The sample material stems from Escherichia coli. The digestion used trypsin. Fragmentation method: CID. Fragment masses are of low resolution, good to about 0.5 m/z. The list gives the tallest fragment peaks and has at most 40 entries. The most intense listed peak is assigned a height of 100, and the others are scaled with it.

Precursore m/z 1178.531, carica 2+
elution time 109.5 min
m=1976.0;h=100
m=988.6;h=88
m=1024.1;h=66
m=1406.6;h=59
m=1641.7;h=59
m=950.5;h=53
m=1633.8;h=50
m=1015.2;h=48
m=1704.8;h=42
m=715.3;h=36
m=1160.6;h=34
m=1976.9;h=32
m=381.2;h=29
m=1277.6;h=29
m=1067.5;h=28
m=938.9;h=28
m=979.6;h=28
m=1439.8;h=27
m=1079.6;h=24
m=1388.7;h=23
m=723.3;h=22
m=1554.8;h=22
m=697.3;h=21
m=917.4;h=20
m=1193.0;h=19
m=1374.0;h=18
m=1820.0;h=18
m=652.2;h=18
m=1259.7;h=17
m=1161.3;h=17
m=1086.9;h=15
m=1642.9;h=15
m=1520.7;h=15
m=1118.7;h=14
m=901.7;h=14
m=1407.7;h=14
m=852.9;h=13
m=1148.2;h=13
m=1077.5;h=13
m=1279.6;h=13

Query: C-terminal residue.
Phenylalanine [F].

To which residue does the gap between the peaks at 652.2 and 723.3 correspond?
The gap is 71.1, which matches alanine (A), residue mass 71.0.

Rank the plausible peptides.
TGGLADTVSDC[+57.0215]SLENLADGVASGF [very strong]

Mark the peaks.
y4+ at 381.2; y7+ +DGV at 652.2; y8+ +A at 723.3; y10+ +NL at 950.5; y11+ +E at 1079.6; y13+ +SL at 1279.6; y14+ +C[+57.0215] at 1439.8; y15+ +D at 1554.8; y16+ +S at 1641.7; b8+ at 715.3; b10+ +SD at 917.4; b11+ +C[+57.0215] at 1077.5; b13+ +SL at 1277.6; b14+ +E at 1406.6; b15+ +N at 1520.7; b16+ +L at 1633.8; b17+ +A at 1704.8; b18+ +D at 1820.0; b20+ +GV at 1976.0; b8-H2O+ at 697.3; b13-H2O+ at 1259.7; b14-H2O+ at 1388.7; b14+ 13C at 1407.7; b20+ 13C at 1976.9

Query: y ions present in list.
y4, y7, y8, y10, y11, y13, y14, y15 and y16.

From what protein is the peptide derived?
Glycogen synthase (glgA, P0A6V0), residues 398 to 421.